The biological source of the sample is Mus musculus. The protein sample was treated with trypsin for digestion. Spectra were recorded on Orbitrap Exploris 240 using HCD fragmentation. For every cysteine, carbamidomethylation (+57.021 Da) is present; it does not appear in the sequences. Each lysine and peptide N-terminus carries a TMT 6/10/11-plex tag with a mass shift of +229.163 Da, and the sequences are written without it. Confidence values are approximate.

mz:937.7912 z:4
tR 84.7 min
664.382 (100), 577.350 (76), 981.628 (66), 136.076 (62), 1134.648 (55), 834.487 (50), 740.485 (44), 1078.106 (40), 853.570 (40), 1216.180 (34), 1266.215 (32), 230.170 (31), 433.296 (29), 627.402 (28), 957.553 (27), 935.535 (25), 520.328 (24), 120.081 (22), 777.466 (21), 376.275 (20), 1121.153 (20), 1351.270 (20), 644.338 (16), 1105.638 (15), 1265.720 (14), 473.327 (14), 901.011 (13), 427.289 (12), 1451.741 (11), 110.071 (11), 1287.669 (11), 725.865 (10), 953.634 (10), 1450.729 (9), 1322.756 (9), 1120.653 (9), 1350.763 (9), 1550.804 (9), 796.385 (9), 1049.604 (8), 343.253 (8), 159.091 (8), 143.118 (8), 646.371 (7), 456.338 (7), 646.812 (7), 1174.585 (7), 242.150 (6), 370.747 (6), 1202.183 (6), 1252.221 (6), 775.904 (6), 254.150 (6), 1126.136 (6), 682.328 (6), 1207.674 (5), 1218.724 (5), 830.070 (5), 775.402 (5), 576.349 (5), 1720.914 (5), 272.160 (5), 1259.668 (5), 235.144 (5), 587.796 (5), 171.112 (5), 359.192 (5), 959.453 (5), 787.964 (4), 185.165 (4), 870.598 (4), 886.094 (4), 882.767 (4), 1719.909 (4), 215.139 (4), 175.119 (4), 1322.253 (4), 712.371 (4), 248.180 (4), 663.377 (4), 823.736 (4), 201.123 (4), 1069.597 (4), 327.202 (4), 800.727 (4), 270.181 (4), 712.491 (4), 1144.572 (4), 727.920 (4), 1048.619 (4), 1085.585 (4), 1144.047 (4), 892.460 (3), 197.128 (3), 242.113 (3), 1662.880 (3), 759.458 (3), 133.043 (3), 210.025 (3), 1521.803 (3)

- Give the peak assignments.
  136.076 [imm Y]; 143.118 [int LG-CO]; 171.112 [int LG]; 197.128 [int LT-H2O]; 201.123 [int IS]; 215.139 [int LT]; 230.170 [whole tag]; 242.113 [int PSG]; 242.150 [int LQ]; 254.150 [int GLT-H2O]; 270.181 [int VLG]; 272.160 [int GLT]; 343.253 [b1]; 359.192 [int TGIS]; 376.275 [y1]; 433.296 [y2]; 456.338 [b2]; 520.328 [y3]; 577.350 [y4]; 627.402 [b4]; 646.371 [y5-H2O]; 664.382 [y5]; 712.491 [a5]; 740.485 [b5]; 759.458 [y6-H2O]; 777.466 [y6]; 787.964 [b12^2]; 834.487 [y7]; 853.570 [b6]; 901.011 [b14^2]; 935.535 [y8]; 953.634 [a7]; 957.553 [b15^2]; 981.628 [b7]; 1048.619 [y9]; 1049.604 [b17^2]; 1069.597 [b18-NH3^2]; 1078.106 [b18^2]; 1105.638 [y10]; 1126.136 [b19-NH3^2]; 1134.648 [b19^2]; 1207.674 [b20-NH3^2]; 1216.180 [b20^2]; 1218.724 [y11]; 1265.720 [b21^2]; 1266.215 [b21^2+i]; 1322.253 [b22^2]; 1322.756 [b22^2+i]; 1350.763 [b23^2]; 1351.270 [b23^2+i]

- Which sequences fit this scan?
  ILGNLLQPPNERPELPSGLYVLGLTGISGSGK (high)

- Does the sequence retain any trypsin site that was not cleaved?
  No missed cleavages.

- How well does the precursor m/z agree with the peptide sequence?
  Taking 937.7908 as the calculated m/z, the error equals +0.4 ppm.